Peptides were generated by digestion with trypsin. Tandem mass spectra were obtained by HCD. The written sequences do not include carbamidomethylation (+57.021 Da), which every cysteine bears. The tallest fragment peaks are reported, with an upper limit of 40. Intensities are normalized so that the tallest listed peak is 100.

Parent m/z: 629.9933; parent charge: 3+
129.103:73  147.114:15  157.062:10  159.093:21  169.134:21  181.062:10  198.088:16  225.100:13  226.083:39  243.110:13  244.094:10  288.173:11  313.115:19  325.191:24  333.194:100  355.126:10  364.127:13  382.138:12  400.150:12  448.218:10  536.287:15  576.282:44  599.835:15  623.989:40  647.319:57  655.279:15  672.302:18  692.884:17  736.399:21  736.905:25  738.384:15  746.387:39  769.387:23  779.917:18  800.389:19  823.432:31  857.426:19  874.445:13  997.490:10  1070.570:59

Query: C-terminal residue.
That is lysine (K).

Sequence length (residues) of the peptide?
Peptide length = 18 residues.

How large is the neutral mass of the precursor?
It is 1886.958 Da, since (m/z − 1.00728) × 3 gives that value.

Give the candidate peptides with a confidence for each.
QNSSSSVKPVQVAGADWK
Confidence: very high

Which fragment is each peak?
147.11 y1
333.19 y2
448.22 y3
576.28 y5
647.32 y6
746.39 y7
874.45 y8
1070.57 y10
599.84 y11 2+
692.88 y13 2+
736.40 y14 2+
779.92 y15 2+
823.43 y16 2+
243.11 b2
129.10 y1-H2O
857.43 y8-NH3
225.10 b2-H2O
226.08 b2-NH3
313.12 b3-NH3
400.15 b4-NH3
672.30 b7-H2O
800.39 b8-H2O
997.49 b10-NH3
769.39 b16-H2O 2+
623.99 prec-H2O 3+
244.09 internal-GAD
325.19 internal-PVQ
159.09 imm W
736.91 y14 2+ isotope

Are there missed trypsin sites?
It has none.

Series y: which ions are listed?
y1, y2, y3, y5, y6, y7, y8, y10, y11, y13, y14, y15 and y16.

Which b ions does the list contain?
b2.

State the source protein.
Apoptosis-stimulating of p53 protein 1 (PPP1R13B, Q96KQ4), residues 394 to 411.